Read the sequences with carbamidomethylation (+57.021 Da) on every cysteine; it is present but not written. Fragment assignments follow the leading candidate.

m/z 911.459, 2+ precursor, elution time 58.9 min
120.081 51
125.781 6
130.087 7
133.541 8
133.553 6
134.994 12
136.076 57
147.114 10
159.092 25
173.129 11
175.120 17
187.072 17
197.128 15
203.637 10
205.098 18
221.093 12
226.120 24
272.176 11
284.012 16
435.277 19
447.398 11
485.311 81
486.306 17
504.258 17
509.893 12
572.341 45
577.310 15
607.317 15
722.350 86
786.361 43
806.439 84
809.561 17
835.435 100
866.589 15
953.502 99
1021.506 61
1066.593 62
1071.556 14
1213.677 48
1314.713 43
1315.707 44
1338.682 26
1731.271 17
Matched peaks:
120.08  imm. F
130.09  y1-NH3
136.08  imm. Y
147.11  y1
187.07  int(GE)
221.09  b2
226.12  int(PQ)
485.31  y4
572.34  y5
806.44  y7
953.50  y8
1066.59  y9
1213.68  y10
1314.71  y11
1315.71  y11+i
Top candidate: YGTGETFLFSFSPQLK
Confidence in the match: 0.99
Mods: none; Molecular formula: C87H124N18O25; Calculated mass: 1820.8985 Da; Intensity explained: 52%; Protein: TLD domain-containing protein 2 (TLDC2, A0PJX2); Residues: 131-146; Protein's organism: Homo sapiens; Observed mass: 1820.903 Da

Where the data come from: Source species: Homo sapiens. Ions fragmented via HCD.